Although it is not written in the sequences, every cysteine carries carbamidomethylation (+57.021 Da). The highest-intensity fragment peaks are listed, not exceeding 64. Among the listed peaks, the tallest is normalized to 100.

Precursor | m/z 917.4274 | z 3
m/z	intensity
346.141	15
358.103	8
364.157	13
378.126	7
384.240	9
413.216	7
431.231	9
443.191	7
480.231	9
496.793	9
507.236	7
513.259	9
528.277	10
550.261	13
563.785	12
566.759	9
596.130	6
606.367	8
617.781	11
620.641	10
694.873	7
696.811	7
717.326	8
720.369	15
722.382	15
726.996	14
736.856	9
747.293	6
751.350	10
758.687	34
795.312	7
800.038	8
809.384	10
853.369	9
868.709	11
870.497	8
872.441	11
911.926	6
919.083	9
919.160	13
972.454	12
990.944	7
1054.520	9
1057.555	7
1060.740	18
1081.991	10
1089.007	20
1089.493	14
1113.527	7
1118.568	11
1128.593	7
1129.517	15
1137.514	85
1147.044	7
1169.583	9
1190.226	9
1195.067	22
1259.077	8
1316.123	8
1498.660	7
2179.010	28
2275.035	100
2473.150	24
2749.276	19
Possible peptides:
- EFSLPPCVDEKDVTYSYGLGSCVK - strong, 90%
Chemical formula: C121H184N28O41S2
Calculated monoisotopic mass: 2749.2615 Da
Precursor mass error: -0.4 ppm
Cleavages seen: 8 of 23
Organism: Mus musculus
Interpreted peaks:
| m/z | ion |
|---|---|
| 346.141 | b3-H2O |
| 364.157 | b3 |
| 550.261 | y5 |
| 617.781 | y11++ |
| 720.369 | y7 |
| 809.384 | b14++ |
| 1089.007 | y19++ |
| 1129.517 | b20++ |
| 1137.514 | y20++ |
| 1498.660 | b13-H2O |

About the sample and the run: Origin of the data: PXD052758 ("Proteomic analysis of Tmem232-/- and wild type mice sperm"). This sample is of Mus musculus origin. Recorded for this sample: material: sperm from caudal epididymis; time: 8 weeks old; multiplexed genotypes: Tmem232 knockout and wild type. The peptides result from digestion with trypsin. Data acquired on timsTOF Pro. Fragment m/z values are singly charged equivalents where a charge could be assigned, and as recorded otherwise.